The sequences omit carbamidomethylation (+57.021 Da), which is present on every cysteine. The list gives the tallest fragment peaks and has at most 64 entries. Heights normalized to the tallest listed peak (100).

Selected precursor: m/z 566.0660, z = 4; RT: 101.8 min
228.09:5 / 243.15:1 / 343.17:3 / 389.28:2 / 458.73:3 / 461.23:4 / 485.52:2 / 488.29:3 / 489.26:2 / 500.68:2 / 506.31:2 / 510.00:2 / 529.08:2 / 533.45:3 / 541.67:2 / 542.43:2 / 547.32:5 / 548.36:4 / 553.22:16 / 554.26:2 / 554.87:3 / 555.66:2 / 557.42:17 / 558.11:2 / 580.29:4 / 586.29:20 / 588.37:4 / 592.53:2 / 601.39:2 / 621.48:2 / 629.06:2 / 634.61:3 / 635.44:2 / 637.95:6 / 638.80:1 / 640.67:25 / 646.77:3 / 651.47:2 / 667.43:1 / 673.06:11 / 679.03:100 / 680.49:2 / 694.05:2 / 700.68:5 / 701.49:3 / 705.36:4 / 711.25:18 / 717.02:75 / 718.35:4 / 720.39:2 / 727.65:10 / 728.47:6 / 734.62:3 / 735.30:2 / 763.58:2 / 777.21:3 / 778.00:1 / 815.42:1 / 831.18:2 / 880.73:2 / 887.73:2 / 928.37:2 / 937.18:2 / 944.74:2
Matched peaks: 601.39 -> y5, 557.42 -> y10(2+), 621.48 -> y11(2+), 700.68 -> y13(2+), 553.22 -> y15(3+), 640.67 -> y17(3+), 679.03 -> y18(3+), 717.02 -> y19(3+), 228.09 -> b2, 343.17 -> b3, 506.31 -> b4, 937.18 -> b17(2+), 588.37 -> b5-NH3, 586.29 -> y16(3+) or b16-H2O(3+), 673.06 -> y18-H2O(3+) or y18-NH3(3+)
Rank 1: INDYVEKGTQGKIVDLVKEL
Chance of being right: 99%
PTMs: none | Molecular formula: C101H169N25O33 | Calculated monoisotopic mass: 2260.2315 Da | Explained intensity: 66% | Bonds covered: 10 of 19 | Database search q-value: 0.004 | From protein: Alpha-1-antitrypsin (SERPINA1, P01009) | Organism: Homo sapiens | Residues whose order the peaks leave open: E6-K7, G8-T9, G11-D15, L16-V17, K18-L20

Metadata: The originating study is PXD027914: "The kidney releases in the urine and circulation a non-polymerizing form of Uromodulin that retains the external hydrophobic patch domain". Species: Homo sapiens. Experimental condition: method: Orbitrap Fusion Lumos, chymotrypsin digest, CID. Cleaved with chymotrypsin. The fragments were produced by CID. Fragment m/z values are accurate only to about 0.5.